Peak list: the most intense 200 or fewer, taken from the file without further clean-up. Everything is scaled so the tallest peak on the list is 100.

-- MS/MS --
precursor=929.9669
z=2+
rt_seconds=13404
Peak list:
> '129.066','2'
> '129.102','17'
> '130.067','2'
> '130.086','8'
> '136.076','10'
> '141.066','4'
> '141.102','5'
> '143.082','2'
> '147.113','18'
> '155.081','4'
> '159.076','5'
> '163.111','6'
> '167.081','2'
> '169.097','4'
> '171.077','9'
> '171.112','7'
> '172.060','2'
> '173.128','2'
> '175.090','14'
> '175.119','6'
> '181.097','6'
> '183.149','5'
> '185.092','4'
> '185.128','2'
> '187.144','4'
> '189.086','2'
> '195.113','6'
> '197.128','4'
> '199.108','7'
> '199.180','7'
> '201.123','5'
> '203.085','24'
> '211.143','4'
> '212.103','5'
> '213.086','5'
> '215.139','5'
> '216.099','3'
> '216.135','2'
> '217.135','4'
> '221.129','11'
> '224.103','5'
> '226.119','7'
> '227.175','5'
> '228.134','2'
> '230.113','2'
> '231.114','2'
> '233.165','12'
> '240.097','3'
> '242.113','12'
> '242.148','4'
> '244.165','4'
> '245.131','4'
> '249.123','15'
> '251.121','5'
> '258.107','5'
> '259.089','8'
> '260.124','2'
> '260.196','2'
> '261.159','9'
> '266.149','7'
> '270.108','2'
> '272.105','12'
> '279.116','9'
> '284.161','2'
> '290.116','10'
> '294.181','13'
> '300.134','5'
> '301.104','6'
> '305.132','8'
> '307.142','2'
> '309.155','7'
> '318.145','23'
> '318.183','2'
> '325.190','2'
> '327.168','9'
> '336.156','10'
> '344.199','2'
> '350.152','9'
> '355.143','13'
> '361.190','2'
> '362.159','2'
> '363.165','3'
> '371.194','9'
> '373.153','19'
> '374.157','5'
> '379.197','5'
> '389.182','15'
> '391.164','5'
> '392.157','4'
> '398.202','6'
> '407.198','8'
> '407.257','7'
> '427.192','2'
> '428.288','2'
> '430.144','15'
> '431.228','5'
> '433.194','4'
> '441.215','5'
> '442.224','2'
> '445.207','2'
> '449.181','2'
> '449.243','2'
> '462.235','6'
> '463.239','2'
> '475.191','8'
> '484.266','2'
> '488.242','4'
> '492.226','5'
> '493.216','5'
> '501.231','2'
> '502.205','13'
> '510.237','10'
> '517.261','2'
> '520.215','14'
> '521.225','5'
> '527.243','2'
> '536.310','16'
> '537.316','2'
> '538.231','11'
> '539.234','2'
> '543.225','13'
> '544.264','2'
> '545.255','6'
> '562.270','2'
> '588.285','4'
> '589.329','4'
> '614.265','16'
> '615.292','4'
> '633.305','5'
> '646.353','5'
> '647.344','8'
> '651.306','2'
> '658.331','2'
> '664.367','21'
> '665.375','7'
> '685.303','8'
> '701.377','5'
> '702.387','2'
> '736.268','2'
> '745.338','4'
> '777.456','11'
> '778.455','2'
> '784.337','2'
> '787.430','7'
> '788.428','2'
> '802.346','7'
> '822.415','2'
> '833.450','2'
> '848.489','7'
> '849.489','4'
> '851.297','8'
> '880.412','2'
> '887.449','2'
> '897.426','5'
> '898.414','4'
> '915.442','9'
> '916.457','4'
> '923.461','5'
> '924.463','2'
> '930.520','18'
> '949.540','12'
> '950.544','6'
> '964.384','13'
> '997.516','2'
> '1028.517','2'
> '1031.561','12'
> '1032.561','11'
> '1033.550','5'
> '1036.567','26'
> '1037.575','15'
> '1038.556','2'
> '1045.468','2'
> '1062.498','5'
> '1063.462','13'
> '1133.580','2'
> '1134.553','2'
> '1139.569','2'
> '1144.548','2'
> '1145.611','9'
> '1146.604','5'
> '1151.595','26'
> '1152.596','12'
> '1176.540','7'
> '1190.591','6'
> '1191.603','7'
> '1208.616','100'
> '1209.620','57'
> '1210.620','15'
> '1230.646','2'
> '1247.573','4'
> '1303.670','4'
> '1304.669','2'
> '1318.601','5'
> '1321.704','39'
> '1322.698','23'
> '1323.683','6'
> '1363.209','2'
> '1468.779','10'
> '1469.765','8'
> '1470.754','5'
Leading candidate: MASTFIGN[Deamidated]STAIQELFK (very strong, 99%)
Chemical formula: C83H131N19O27S
Monoisotopic mass: 1857.9183 Da
Precursor mass error: +0.5 ppm
Protein match: Tubulin beta-6 chain (TUBB6, Q9BUF5)
Protein positions: 363-379
Residues whose order the peaks leave open: M1-A2, E14-L15
Annotation: 147.11 [y1] | 294.18 [y2] | 536.31 [y4] | 664.37 [y5] | 777.46 [y6] | 848.49 [y7] | 949.54 [y8] | 1036.57 [y9] | 1151.60 [y10] | 1208.62 [y11] | 1321.70 [y12] | 1468.78 [y13] | 203.09 [b2] | 290.12 [b3] | 391.16 [b4] | 538.23 [b5] | 129.10 [y1-H2O] | 130.09 [y1-NH3] | 646.35 [y5-H2O] | 647.34 [y5-NH3] | 1133.58 [y10-H2O] | 1134.55 [y10-NH3] | 1190.59 [y11-H2O] | 1191.60 [y11-NH3] | 272.11 [b3-H2O] | 373.15 [b4-H2O] | 520.22 [b5-H2O] | 633.31 [b6-H2O] | 175.09 [a2] | 510.24 [a5] | 141.07 [internal AS-H2O] | 159.08 [internal AS] | 171.08 [internal ST-H2O] | 171.11 [internal IG] | 185.13 [internal AI] | 189.09 [internal ST] | 221.13 [internal TF-CO] | 230.11 [internal QE-CO] | 231.11 [internal TF-H2O] | 233.17 [internal FI-CO] | 240.10 [internal QE-H2O] | 242.11 [internal AST-H2O] | 242.15 [internal IQ] | 249.12 [internal TF] | 258.11 [internal QE] | 260.12 [internal AST] | 261.16 [internal FI] | 318.15 [internal STF-H2O] | 318.18 [internal FIG] | 336.16 [internal STF] | 371.19 [internal IQE] | 449.24 [internal STFI] | 374.16 [b4-H2O 13C] | 537.32 [y4 13C] | 539.23 [b5 13C] | 665.38 [y5 13C] | 778.46 [y6 13C] | 849.49 [y7 13C] | 950.54 [y8 13C] | 1037.58 [y9 13C] | 1152.60 [y10 13C] | 1209.62 [y11 13C] | 1210.62 [y11 13C2] | 1322.70 [y12 13C]

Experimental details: Source species: Homo sapiens. Conditions of this sample: material: cell line; strain: JHOS2. Digestion was done with trypsin. Fragmentation was done with HCD.